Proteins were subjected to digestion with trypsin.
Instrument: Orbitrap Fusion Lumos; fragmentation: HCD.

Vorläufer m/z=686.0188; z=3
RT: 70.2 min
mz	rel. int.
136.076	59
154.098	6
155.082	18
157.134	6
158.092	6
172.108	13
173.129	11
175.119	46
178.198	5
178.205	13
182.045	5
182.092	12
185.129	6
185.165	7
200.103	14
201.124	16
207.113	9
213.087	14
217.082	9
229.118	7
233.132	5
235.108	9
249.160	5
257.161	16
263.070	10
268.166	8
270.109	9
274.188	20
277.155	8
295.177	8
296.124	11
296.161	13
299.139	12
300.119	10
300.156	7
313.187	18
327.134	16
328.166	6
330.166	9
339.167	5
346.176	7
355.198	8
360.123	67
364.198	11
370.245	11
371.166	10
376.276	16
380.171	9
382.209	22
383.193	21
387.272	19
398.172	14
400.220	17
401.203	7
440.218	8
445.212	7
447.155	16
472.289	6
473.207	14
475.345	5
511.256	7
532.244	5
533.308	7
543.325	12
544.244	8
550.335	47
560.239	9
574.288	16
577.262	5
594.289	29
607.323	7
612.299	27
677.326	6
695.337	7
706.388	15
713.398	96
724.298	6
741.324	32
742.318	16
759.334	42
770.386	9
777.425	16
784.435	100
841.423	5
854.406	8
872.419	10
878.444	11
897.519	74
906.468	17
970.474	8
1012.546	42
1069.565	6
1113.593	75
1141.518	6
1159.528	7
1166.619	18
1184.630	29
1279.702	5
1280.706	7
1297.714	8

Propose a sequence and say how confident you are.
1) QALSPDM(ox)LATDLAYYLVR: confident, 99%

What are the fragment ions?
784.435 y6; 713.398 y5; 1113.593 y9; 897.519 y7; 360.123 int. PDM(ox); 136.076 Imm-Y; 550.335 y4; 175.119 y1; 759.334 b7; 1012.546 y8; 741.324 b7-18; 1184.630 y10; 594.289 b6-18; 612.299 b6; 382.209 b4-18; 383.193 b4-17; 274.188 y2; 387.272 y3; 1166.619 y10-18; 313.187 b3; 400.220 b4; 257.161 y2-17; 201.124 int. LS; 447.155 int. SPDM(ox); 327.134 int. YY; 200.103 b2; 213.087 int. PD; 473.207 int. PDM(ox)L; 398.172 int. AYY; 296.161 b3-17; 172.108 a2; 182.092 b2-18; 299.139 int. YY-28; 370.245 y3-17; 173.129 int. LS-28; 300.119 int. SPD; 872.419 b8; 263.070 int. DM(ox); 207.113 int. AY-28; 235.108 int. AY; 330.166 int. TDL; 217.082 int. TD; 277.155 int. YL; 440.218 int. YYL; 1297.714 y11; 854.406 b8-18; 544.244 int. PDM(ox)LA; 295.177 b3-18; 1159.528 b11; 511.256 int. LAYY; 401.203 int. LATD; 229.118 int. DL; 1280.706 y11-18 iso1; 695.337 b7-64; 300.156 int. DLA; 533.308 y4-17; 158.092 y1-17; 157.134 int. AL-28; 1141.518 b11-18; 185.129 int. AL; 249.160 int. YL-28; 1279.702 y11-18

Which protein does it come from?
Argininosuccinate lyase (Asl, Q91YI0), residues 362 to 379.

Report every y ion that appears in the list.
y1, y2, y3, y4, y5, y6, y7, y8, y9, y10 and y11.